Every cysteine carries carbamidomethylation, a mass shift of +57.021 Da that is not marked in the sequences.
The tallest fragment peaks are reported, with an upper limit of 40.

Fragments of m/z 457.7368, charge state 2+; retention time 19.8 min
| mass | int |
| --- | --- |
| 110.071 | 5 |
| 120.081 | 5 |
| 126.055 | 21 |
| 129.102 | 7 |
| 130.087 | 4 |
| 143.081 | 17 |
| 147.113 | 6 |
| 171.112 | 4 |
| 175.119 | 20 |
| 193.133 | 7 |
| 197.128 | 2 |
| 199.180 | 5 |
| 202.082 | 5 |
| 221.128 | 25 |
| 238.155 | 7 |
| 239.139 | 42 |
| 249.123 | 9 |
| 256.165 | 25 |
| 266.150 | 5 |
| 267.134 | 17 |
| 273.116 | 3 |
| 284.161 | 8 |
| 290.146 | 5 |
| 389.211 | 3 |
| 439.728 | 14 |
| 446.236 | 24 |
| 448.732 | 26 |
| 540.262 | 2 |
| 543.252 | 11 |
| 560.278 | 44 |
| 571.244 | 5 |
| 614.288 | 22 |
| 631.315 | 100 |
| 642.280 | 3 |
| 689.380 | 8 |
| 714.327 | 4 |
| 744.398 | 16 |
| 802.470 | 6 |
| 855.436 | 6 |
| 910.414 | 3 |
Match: (ac)-QLANGVDR, probability 99%
Mods: acetylation on the N-terminus; Error: -2.9 ppm; Explained intensity: 63%; Source protein: Complement C3 (C3, P01024); Protein positions: 1420-1427; Organism: Homo sapiens; Neutral mass: 913.459 Da
Fragment annotation: 175.119 = y1, 290.146 = y2, 389.211 = y3, 446.236 = y4, 560.278 = y5, 631.315 = y6, 744.398 = y7, 284.161 = b2, 273.116 = y2-NH3, 543.252 = y5-NH3, 614.288 = y6-NH3, 266.150 = b2-H2O, 267.134 = b2-NH3, 143.081 = a1, 256.165 = a2, 448.732 = precursor-H2O++

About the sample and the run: Sample source (organism): Homo sapiens. Proteins were cut into peptides with trypsin. Fragmentation was carried out by HCD.